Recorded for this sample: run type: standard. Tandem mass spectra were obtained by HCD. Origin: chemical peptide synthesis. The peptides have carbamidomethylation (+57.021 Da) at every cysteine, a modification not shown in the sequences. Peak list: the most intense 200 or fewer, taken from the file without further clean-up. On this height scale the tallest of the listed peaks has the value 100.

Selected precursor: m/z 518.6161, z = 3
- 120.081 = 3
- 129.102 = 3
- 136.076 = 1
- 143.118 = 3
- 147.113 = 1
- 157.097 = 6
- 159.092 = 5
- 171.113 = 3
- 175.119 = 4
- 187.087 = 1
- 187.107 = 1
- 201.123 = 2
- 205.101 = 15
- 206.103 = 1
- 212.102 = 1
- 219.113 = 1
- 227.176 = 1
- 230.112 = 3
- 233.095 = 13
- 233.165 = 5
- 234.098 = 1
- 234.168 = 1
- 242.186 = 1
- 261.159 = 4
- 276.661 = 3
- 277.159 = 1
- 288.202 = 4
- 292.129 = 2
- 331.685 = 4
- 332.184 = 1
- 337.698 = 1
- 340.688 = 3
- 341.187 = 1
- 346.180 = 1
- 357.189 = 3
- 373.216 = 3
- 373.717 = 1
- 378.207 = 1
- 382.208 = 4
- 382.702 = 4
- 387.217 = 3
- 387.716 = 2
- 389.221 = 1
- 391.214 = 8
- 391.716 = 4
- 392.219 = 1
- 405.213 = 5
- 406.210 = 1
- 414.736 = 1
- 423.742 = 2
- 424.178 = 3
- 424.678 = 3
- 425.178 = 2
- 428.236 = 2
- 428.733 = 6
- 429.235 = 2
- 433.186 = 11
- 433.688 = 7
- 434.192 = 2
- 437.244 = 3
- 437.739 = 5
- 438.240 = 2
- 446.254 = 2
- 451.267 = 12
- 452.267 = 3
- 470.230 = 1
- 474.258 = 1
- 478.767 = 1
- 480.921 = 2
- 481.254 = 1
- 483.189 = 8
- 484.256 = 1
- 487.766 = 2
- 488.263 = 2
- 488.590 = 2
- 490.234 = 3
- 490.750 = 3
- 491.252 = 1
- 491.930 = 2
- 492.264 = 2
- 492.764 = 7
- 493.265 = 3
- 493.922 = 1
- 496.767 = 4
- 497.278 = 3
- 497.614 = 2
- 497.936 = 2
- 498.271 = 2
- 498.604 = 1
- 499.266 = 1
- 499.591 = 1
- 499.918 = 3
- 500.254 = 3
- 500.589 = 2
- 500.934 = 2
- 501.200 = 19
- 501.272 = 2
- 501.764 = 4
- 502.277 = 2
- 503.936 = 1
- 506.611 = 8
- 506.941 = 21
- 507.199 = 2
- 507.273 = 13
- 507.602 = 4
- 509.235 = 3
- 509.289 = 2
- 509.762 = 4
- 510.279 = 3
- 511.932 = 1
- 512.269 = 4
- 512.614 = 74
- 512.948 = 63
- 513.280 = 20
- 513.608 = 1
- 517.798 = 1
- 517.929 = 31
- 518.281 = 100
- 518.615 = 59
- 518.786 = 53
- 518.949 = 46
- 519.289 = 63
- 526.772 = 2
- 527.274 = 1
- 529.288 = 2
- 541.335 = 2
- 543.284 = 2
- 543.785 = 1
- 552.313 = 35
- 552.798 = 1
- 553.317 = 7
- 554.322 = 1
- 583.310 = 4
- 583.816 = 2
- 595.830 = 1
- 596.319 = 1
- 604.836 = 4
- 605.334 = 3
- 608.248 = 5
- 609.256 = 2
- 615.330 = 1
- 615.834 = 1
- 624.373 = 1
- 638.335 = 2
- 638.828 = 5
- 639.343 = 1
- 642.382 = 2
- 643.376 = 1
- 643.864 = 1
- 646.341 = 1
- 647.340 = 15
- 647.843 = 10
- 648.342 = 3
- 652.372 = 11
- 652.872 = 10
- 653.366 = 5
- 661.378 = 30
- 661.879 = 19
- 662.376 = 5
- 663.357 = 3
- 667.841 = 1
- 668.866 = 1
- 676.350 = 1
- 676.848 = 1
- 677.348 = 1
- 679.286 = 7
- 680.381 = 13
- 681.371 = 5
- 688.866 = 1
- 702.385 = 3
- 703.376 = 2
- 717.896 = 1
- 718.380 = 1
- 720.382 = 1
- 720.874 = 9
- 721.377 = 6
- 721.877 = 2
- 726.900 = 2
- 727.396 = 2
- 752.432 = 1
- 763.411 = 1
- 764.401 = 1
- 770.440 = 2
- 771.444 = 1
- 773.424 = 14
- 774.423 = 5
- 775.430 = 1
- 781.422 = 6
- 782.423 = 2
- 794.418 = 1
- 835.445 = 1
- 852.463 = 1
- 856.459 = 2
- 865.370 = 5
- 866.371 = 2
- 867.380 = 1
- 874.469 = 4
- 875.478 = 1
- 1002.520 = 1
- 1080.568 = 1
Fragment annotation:
175.119 → y1+
288.202 → y2+
451.267 → y3+
552.313 → y4+
276.661 → y4++
340.688 → y5++
781.422 → y6+
391.214 → y6++
852.463 → y7+
1080.568 → y9+
604.836 → y10++
661.378 → y11++
726.900 → y12++
233.095 → b2+
346.180 → b3+
702.385 → b6+
773.424 → b7+
387.217 → b7++
874.469 → b8+
437.739 → b8++
1002.520 → b9+
501.764 → b9++
331.685 → y5-H2O++
763.411 → y6-H2O+
764.401 → y6-NH3+
382.208 → y6-H2O++
382.702 → y6-NH3++
595.830 → y10-H2O++
596.319 → y10-NH3++
652.372 → y11-H2O++
717.896 → y12-H2O++
718.380 → y12-NH3++
378.207 → b7-H2O++
856.459 → b8-H2O+
428.733 → b8-H2O++
492.764 → b9-H2O++
543.284 → b10-H2O++
205.101 → a2+
512.614 → precursor-H2O+++
518.615 → precursor+++
212.102 → internal TQ-H2O
230.112 → internal TQ
242.186 → internal LK
136.076 → immonium Y
206.103 → a2+ 13C
234.098 → b2+ 13C
332.184 → y5-H2O++ 13C
341.187 → y5++ 13C
387.716 → b7++ 13C
391.716 → y6++ 13C
392.219 → y6++ 13C2
429.235 → b8-H2O++ 13C
438.240 → b8++ 13C
452.267 → y3+ 13C
493.265 → b9-H2O++ 13C
512.948 → precursor-H2O+++ 13C
513.280 → precursor-H2O+++ 13C2
518.949 → precursor+++ 13C
519.289 → precursor+++ 13C2
543.785 → b10-H2O++ 13C
553.317 → y4+ 13C
554.322 → y4+ 13C2
605.334 → y10++ 13C
652.872 → y11-H2O++ 13C
661.879 → y11++ 13C
662.376 → y11++ 13C2
727.396 → y12++ 13C
774.423 → b7+ 13C
775.430 → b7+ 13C2
782.423 → y6+ 13C
875.478 → b8+ 13C
Ranking: {"TMLKDLATQTYIR": "99%"}
Modified residues: none
Monoisotopic mass: 1552.8283 Da
Bond coverage: 11 of 12
Order taken from the database: D5-L6